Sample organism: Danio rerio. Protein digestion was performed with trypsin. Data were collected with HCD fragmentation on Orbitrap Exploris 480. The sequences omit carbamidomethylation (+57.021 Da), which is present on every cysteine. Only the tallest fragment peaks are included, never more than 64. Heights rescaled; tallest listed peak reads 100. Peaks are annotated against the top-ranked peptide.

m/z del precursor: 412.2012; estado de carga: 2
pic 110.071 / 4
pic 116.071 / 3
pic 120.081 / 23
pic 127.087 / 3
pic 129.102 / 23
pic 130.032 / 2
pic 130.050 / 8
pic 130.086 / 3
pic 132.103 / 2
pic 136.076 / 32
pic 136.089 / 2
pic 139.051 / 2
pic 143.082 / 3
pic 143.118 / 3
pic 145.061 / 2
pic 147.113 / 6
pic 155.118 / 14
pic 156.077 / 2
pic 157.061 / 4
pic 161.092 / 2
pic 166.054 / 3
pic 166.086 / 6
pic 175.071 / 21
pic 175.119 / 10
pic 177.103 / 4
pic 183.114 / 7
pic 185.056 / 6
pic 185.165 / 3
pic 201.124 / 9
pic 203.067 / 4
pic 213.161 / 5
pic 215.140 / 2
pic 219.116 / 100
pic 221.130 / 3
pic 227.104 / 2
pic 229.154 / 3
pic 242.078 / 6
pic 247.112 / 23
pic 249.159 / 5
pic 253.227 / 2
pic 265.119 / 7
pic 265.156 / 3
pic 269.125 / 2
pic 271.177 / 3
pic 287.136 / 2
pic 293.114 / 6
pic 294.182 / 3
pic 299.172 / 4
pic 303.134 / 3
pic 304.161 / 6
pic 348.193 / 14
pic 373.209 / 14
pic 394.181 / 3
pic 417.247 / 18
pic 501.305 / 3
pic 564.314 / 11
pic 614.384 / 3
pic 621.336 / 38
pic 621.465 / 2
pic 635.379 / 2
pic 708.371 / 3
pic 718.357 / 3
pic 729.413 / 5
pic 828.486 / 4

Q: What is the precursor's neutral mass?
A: 822.388 Da, obtained as 2 × (m/z − 1.00728).

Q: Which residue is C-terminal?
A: Residue: arginine (R).

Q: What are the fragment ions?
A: [(621.336, "y5"), (120.081, "imm. F"), (175.071, "a2"), (417.247, "y3"), (564.314, "y4"), (175.119, "y1"), (304.161, "y2"), (185.056, "b2-H2O"), (242.078, "b3-H2O"), (203.067, "b2"), (708.371, "y6"), (287.136, "y2-NH3")]

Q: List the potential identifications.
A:
1. DSGFLER - almost certain, 99%

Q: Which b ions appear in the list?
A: b2.

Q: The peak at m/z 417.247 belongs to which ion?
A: m/z 417.247 is labelled y3, which refers to the last 3 residues (LER), charge 1+.

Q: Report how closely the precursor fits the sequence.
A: The error is +0.8 ppm, given a calculated m/z of 412.2009.